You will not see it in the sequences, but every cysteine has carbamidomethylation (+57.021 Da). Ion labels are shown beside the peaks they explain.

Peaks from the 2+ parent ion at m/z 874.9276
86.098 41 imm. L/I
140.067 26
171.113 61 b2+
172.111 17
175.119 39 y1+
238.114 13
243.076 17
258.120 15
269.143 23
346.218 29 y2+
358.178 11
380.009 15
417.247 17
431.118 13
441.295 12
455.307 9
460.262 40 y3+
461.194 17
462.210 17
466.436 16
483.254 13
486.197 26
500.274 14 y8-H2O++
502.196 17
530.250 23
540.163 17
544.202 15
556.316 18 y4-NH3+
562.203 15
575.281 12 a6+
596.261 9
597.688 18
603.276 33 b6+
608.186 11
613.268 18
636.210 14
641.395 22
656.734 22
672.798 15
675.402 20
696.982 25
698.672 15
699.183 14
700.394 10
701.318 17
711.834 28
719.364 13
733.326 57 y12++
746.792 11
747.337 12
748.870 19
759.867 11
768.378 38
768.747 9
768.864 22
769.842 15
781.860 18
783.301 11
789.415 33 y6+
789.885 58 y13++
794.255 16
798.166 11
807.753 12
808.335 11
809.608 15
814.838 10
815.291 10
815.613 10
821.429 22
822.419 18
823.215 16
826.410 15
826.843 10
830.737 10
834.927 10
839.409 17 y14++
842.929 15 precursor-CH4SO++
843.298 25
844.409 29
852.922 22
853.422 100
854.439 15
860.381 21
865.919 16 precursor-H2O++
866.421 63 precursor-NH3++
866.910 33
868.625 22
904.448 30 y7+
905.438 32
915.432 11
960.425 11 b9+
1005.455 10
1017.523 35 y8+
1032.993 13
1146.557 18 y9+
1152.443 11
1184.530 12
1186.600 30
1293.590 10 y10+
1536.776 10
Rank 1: AVLGDM[+15.9949]ELDDTLNK[+43.0058]R
Confidence: 90%
Modifications: oxidation on M6 and carbamylation on K14; Chemical formula: C71H121N21O28S; Precursor mass error: -0.2 ppm; Intensity explained: 32%; Neutral mass: 1747.841 Da; Order taken from the database: G4-D5, D10-L12

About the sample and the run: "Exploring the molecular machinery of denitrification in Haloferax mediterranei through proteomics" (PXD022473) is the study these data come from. Sample organism: Haloferax mediterranei ATCC 33500. Sample details: strain: R-4 (ATCC 33500); material: membrane fraction (detergent micelles); genotype: wild type; treatment: anaerobic with 50 mM nitrate (denitrifying); time: 6 days anaerobic incubation; medium: 20% salt water with 0.5% yeast extract; extract: Triton X-100 solubilised membrane proteins; method: reversed-phase peptide LC, positive ESI QTOF, Auto MS/MS. Protease: trypsin. Precursor fragmentation: CID.